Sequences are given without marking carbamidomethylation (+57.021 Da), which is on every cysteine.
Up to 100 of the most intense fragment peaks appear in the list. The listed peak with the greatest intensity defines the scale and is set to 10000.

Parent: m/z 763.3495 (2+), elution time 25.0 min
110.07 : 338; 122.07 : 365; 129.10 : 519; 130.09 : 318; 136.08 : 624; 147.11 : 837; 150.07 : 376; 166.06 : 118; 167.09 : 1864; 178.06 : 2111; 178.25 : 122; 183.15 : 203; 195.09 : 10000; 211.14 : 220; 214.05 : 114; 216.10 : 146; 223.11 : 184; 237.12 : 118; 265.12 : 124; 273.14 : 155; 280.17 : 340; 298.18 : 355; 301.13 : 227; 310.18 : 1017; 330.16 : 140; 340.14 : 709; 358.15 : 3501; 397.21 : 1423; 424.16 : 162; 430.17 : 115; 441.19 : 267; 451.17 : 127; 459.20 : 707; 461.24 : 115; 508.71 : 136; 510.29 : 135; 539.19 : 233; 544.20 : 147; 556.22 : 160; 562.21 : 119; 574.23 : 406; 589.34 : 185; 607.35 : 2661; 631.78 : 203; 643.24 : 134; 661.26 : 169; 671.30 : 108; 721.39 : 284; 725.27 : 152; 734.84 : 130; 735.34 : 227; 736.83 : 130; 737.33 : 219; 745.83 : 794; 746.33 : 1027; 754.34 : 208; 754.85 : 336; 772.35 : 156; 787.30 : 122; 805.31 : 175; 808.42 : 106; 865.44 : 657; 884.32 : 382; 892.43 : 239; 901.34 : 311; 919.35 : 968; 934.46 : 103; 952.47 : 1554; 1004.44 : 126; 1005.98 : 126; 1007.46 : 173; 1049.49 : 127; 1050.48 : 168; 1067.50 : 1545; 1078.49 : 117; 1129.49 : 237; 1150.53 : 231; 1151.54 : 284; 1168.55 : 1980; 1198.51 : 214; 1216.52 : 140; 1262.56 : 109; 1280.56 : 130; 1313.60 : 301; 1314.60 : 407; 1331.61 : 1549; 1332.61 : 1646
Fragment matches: 147.11 y1; 310.18 y2; 397.21 y3; 510.29 y4; 607.35 y5; 721.39 y6; 808.42 y7; 865.44 y8; 952.47 y9; 1067.50 y10; 1168.55 y11; 1331.61 y12; 734.84 y13^2; 195.09 b2; 358.15 b3; 459.20 b4; 574.23 b5; 661.26 b6; 805.31 b8; 919.35 b9; 508.71 b10^2; 1129.49 b11; 1216.52 b12; 129.10 y1-H2O; 130.09 y1-NH3; 589.34 y5-H2O; 934.46 y9-H2O; 1049.49 y10-H2O; 1050.48 y10-NH3; 1150.53 y11-H2O; 1313.60 y12-H2O; 340.14 b3-H2O; 441.19 b4-H2O; 556.22 b5-H2O; 643.24 b6-H2O; 787.30 b8-H2O; 901.34 b9-H2O; 451.17 b9-H2O^2; 1198.51 b12-H2O; 167.09 a2; 330.16 a3; 754.34 p-H2O^2; 183.15 int. PL-CO; 211.14 int. PL; 237.12 int. YT-CO; 265.12 int. YT; 273.14 int. HY-CO; 280.17 int. PLS-H2O; 298.18 int. PLS; 301.13 int. HY; 461.24 int. PLSY; 110.07 imm(H); 136.08 imm(Y); 735.34 y13^2 13C; 754.85 p-H2O^2 13C; 1151.54 y11-H2O 13C; 1314.60 y12-H2O 13C; 1332.61 y12 13C
Best candidate: GHYTN(+0.98)SGSNPLSYK
Estimated confidence: high
PTMs: deamidation on N5
Error: -0.0 ppm
Intensity explained: 83%
Bonds covered: 13 of 13
Residues whose order the peaks leave open: none

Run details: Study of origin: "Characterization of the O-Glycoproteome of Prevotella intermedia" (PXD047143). This sample is of Prevotella intermedia ATCC 25611 = DSM 20706 origin. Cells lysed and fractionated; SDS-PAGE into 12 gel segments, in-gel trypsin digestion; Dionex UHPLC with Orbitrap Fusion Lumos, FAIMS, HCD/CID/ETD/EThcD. Recorded for this sample: strain: ATCC 25611. Proteolysis was carried out with trypsin. Instrument = Orbitrap Fusion Lumos.